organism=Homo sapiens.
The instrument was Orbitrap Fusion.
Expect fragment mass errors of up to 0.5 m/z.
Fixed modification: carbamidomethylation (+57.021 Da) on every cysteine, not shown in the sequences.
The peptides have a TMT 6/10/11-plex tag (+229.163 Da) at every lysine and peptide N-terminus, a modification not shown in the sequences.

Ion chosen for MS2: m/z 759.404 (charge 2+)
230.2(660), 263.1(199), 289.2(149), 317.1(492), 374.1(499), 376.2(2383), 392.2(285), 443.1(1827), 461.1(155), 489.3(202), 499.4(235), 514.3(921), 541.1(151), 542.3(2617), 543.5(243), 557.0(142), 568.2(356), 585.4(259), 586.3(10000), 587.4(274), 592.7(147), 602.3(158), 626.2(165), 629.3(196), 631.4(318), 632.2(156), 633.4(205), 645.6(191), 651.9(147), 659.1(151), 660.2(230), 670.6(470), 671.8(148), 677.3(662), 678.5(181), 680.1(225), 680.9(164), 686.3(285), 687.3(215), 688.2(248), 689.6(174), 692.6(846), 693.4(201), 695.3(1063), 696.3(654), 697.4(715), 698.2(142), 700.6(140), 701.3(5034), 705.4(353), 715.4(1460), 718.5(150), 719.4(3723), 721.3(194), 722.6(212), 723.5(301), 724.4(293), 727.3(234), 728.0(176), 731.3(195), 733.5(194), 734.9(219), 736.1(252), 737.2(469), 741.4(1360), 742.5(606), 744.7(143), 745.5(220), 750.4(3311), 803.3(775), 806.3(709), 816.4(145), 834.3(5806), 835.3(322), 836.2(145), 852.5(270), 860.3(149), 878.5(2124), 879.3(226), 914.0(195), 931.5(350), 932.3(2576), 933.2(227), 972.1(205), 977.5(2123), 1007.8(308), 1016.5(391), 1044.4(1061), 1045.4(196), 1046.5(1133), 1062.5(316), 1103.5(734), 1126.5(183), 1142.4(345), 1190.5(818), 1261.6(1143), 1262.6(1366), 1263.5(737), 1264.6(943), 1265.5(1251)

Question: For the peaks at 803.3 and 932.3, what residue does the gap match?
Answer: Gap: 129.0 | Match: glutamate (E) | Residue mass: 129.0

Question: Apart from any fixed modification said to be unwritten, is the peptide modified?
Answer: Yes. To report: phosphorylation on S3.

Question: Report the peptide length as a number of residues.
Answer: The peptide has 9 residues.

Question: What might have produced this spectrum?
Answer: SGS[Phospho]VYEPLK (near certain, 99%)

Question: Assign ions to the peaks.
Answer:
b1: 317.1
b2: 374.1
y1: 376.2
b3-H3PO4: 443.1
y2: 489.3
b4-H3PO4: 542.3
y3: 586.3
y3 iso1: 587.4
y4-H2O: 697.4
b5-H3PO4: 705.4
y4: 715.4
parent-H2O(2+): 750.4
b5: 803.3
b6-H3PO4: 834.3
b6-H3PO4 iso1: 835.3
y5: 878.5
y5 iso1: 879.3
b7-H3PO4: 931.5
b6: 932.3
b6 iso1: 933.2
y6: 977.5
b8-H3PO4: 1044.4
b8-H3PO4 iso1: 1045.4
y7-H3PO4: 1046.5
y8-H3PO4: 1103.5
b8: 1142.4

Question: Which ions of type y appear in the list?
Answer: y1, y2, y3, y4, y5 and y6.

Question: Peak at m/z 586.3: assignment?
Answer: Peak m/z 586.3 -> y3: the last 3 residues (PLK), charge 1+.

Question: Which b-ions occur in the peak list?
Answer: b1, b2, b5, b6 and b8.